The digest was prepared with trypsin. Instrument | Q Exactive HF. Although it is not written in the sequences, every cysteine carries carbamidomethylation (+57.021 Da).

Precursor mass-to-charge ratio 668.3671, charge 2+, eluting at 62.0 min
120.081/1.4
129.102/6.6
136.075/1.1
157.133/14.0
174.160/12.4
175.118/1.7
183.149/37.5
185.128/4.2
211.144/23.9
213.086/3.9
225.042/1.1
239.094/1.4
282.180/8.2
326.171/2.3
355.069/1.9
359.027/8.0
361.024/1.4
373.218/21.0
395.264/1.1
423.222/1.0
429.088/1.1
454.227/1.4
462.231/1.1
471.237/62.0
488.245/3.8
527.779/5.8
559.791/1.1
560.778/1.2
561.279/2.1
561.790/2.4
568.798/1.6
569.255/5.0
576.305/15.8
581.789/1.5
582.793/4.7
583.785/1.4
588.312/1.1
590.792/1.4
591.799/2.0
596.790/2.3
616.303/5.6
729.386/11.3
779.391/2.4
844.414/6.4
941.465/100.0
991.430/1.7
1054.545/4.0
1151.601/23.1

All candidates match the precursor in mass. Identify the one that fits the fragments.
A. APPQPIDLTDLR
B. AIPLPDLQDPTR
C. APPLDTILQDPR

Candidate B. Series b and y, matched ions: 1 for A, 15 for B and 1 for C.

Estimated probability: 99%
Explained peaks: 157.13 (a2); 175.12 (y1); 183.15 (int. IP-CO); 185.13 (b2); 211.14 (int. IP); 213.09 (int. PD); 282.18 (b3); 326.17 (int. LPD); 373.22 (y3); 395.26 (b4); 423.22 (int. PLPD); 454.23 (int. PDLQ); 462.23 (y8-H2O²⁺); 471.24 (y8²⁺); 488.25 (y4); 527.78 (y9²⁺); 569.26 (int. PDLQD); 576.31 (y10²⁺); 616.30 (y5); 729.39 (y6); 844.41 (y7); 941.47 (y8); 1054.55 (y9); 1151.60 (y10)